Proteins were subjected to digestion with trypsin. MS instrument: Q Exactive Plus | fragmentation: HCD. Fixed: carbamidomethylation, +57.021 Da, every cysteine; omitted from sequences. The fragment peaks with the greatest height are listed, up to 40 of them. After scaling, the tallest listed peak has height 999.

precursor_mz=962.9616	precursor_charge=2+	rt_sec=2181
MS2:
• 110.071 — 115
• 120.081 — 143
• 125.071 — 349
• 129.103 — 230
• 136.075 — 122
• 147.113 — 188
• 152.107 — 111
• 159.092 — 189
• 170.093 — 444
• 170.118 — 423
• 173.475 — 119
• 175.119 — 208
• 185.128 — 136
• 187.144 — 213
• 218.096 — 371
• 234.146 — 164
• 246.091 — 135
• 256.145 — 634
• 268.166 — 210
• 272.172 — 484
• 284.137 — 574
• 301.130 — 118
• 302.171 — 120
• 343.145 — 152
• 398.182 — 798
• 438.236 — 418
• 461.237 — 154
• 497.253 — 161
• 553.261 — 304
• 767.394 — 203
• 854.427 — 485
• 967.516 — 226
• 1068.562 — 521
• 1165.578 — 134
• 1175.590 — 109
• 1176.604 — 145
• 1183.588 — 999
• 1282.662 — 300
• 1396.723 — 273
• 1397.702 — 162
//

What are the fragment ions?
147.113 y1+, 234.146 y2+, 438.236 y4+, 553.261 y5+, 767.394 y6+, 854.427 y7+, 967.516 y8+, 1068.562 y9+, 1183.588 y10+, 1282.662 y11+, 1396.723 y12+, 246.091 b2+, 343.145 b3+, 129.103 y1-H2O+, 1165.578 y10-H2O+, 218.096 a2+, 301.130 int. WN, 302.171 int. SK(hib), 398.182 int. PWN, 497.253 int. PWNV, 120.081 imm(F), 159.092 imm(W)

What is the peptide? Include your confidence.
NMPWNVDTLSK(hib)DGFSK (0.90)

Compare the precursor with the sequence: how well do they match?
m/z calculated: 962.9591. Resulting error: +2.6 ppm.

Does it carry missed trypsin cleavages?
The peptide contains none.